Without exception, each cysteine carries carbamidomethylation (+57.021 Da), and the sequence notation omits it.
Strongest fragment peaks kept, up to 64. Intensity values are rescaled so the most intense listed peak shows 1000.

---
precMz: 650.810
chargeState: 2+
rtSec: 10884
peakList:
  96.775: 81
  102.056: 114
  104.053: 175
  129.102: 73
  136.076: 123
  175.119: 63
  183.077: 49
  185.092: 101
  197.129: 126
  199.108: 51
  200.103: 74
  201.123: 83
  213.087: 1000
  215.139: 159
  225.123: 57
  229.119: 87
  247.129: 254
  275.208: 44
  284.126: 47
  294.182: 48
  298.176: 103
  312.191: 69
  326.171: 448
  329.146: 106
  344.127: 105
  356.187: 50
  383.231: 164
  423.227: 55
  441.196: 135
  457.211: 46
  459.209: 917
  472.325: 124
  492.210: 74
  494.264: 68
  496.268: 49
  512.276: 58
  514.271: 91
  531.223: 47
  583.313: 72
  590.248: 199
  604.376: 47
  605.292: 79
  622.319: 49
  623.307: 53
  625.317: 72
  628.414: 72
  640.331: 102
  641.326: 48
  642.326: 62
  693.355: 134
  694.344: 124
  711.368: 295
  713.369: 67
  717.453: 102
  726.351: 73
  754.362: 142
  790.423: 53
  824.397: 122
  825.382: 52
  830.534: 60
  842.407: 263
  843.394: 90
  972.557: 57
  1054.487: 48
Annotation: y2 at 247.129, y4 at 459.209, y5 at 590.248, b2 at 200.103, b3 at 329.146, b6 at 640.331, b7 at 711.368, b8 at 842.407, b10 at 1054.487, y2-H2O at 229.119, y4-H2O at 441.196, b2-NH3 at 183.077, b6-H2O at 622.319, b6-NH3 at 623.307, b7-H2O at 693.355, b7-NH3 at 694.344, b8-H2O at 824.397, b8-NH3 at 825.382, internal PD-CO at 185.092, internal TL-H2O at 197.129, internal PT at 199.108, internal PD at 213.087, internal TL at 215.139, internal PTL-H2O at 294.182, internal PTL at 312.191, internal PDL at 326.171, internal MPD at 344.127, internal PTLA at 383.231, internal MPDL at 457.211, internal PTLAM at 514.271, immonium E at 102.056, immonium M at 104.053
Peptide candidates:
- QAEPTLAMPDLD, confident
Modifications: none
Backbone bonds with an ion: 6 of 11
Measured neutral mass: 1299.605 Da
Order taken from the database: Q1-A2, P4-L6, P9-D10, L11-D12

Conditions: enzyme=trypsin. Measured on Q Exactive (HCD).